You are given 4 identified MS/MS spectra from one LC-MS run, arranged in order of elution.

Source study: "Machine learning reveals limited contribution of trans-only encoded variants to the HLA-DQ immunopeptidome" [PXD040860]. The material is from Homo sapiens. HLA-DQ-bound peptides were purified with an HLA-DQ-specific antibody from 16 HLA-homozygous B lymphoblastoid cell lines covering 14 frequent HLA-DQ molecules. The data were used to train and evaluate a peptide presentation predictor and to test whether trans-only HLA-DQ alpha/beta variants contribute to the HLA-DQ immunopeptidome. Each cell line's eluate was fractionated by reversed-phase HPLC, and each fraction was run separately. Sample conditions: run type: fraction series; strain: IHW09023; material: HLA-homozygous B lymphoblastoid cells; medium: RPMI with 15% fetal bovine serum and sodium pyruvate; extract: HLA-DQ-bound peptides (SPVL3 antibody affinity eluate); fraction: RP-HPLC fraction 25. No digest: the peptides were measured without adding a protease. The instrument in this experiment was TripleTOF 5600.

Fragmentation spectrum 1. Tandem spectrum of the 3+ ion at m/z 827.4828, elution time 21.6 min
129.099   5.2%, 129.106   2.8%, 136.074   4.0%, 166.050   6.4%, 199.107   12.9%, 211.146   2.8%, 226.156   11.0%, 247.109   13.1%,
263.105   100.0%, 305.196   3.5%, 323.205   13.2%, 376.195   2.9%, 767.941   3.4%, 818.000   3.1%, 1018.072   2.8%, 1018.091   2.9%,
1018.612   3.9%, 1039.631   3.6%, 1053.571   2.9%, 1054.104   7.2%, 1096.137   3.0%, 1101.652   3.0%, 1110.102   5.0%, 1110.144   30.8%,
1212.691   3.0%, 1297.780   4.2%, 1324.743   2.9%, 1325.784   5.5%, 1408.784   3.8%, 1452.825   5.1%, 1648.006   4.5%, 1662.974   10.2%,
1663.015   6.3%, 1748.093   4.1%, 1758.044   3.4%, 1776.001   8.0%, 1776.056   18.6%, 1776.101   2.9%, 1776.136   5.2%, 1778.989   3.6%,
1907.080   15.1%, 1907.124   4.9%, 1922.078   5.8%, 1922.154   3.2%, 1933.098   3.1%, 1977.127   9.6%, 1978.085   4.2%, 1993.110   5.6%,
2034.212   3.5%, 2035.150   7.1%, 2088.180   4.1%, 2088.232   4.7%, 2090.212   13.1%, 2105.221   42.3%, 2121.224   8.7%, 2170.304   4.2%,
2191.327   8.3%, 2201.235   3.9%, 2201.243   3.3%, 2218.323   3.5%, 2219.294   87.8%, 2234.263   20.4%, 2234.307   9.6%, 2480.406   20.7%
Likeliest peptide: KPPKPVSKMRMATPLLMQALPM[Oxidation]-[Amidated]
ID confidence: 90%
Annotated peaks: 226.156 -> b_2 | 305.196 -> b_3-H2O | 323.205 -> b_3 | 1018.072 -> b_18²⁺ | 1053.571 -> b_19²⁺ | 1101.652 -> b_20-NH3²⁺ | 1110.144 -> b_20²⁺ | 1452.825 -> b_13 | 1662.974 -> b_15 | 1758.044 -> b_16-H2O | 1776.056 -> b_16 | 1907.080 -> b_17 | 1933.098 -> y_17 | 2035.150 -> b_18 | 2088.180 -> b_19-H2O | 2201.243 -> b_20-H2O | 2219.294 -> b_20 | 2480.406 -> prec

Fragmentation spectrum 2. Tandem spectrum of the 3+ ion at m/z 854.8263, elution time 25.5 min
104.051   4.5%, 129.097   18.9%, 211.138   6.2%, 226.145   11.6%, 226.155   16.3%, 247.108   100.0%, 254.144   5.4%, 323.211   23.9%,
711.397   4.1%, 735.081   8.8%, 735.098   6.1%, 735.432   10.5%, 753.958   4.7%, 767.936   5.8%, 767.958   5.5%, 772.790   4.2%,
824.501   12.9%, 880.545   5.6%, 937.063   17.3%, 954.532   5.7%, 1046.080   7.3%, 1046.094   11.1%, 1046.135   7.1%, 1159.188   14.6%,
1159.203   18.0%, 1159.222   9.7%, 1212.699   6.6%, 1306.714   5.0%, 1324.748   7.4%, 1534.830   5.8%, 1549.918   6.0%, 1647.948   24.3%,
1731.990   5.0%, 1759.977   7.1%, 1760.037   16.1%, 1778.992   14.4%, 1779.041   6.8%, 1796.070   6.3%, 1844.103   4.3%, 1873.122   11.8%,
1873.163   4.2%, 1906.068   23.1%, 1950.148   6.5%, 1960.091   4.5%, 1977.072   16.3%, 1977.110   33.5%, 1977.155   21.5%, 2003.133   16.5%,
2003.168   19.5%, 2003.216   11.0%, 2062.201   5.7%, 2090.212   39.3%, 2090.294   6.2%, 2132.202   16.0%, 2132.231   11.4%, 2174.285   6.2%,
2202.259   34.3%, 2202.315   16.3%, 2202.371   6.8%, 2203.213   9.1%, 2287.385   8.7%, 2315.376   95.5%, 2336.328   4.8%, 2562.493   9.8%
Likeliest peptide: PKPPKPVSKMRMATPLLMQALPM
ID confidence: 90%
Annotated peaks: 104.051 -> immonium M | 226.155 -> b_2 | 247.108 -> y_2 | 323.211 -> b_3 | 880.545 -> b_16²⁺ | 937.063 -> b_17²⁺ | 1549.918 -> b_14 | 1731.990 -> y_15 | 1760.037 -> b_16 | 1873.122 -> b_17 | 2132.202 -> b_19 | 2203.213 -> b_20

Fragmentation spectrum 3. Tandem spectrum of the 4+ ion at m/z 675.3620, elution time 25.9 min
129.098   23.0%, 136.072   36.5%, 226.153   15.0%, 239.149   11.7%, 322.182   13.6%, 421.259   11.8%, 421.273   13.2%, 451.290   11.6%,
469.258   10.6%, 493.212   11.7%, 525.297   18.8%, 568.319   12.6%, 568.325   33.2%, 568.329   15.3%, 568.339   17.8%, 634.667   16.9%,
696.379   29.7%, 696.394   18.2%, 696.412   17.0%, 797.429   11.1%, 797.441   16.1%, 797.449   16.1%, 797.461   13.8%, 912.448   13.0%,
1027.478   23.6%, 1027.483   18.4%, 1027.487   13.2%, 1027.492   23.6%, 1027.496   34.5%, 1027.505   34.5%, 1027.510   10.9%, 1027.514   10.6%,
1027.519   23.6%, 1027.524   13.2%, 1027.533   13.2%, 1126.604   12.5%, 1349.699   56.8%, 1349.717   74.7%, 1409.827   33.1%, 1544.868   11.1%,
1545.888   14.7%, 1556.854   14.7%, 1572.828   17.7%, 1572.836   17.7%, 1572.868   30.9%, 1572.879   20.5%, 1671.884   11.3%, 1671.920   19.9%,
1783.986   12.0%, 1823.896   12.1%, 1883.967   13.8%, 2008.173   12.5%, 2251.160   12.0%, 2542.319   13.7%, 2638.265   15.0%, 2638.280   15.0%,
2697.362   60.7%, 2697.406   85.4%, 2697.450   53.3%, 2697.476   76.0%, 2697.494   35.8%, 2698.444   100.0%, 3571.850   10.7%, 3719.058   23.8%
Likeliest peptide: RPGRGEPRFISVGYVDDTQFVRF
ID confidence: 90%
Annotated peaks: 322.182 -> y_2 | 421.259 -> y_3 | 568.325 -> y_4 | 634.667 -> b_17³⁺ | 696.379 -> y_5 | 797.429 -> y_6 | 912.448 -> y_7 | 1027.483 -> y_8 | 1349.699 -> prec²⁺ | 1409.827 -> b_13 | 1572.836 -> b_14 | 1671.920 -> b_15 | 1883.967 -> b_17-H2O | 2542.319 -> y_22

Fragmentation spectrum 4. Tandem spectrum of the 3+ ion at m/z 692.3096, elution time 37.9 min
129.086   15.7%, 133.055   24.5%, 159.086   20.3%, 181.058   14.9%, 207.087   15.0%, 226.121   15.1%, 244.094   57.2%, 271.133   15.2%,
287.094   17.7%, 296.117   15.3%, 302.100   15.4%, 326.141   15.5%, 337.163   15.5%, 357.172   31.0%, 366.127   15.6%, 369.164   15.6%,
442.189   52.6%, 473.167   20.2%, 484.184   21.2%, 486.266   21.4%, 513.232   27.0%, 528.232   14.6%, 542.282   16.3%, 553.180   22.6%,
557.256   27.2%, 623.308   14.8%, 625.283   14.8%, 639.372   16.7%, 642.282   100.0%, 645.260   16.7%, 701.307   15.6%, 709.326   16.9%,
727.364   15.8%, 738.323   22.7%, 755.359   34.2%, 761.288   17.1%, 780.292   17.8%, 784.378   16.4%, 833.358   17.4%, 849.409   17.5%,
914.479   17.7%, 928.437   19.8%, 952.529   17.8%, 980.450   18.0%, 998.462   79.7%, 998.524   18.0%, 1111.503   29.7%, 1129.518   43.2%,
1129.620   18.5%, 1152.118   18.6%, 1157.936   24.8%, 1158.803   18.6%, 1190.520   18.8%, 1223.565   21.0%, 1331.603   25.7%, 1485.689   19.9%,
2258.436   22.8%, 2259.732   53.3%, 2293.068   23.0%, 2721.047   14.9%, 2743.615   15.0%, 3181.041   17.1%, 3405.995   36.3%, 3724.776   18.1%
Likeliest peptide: NPTEAELQDMINEVDADGN
ID confidence: 90%
Annotated peaks: 244.094 -> internal ADG | 287.094 -> y_3-H2O | 296.117 -> b_3-NH3 | 302.100 -> internal DAD | 442.189 -> b_4 | 473.167 -> y_5-H2O | 513.232 -> b_5 | 528.232 -> internal PTEAE | 642.282 -> b_6 | 701.307 -> y_7-H2O | 727.364 -> a_7 | 738.323 -> b_7-NH3 | 755.359 -> b_7 | 833.358 -> y_8 | 928.437 -> y_9-H2O | 980.450 -> b_9-H2O | 998.462 -> b_9 | 1111.503 -> b_10-H2O | 1129.518 -> b_10 | 1485.689 -> b_13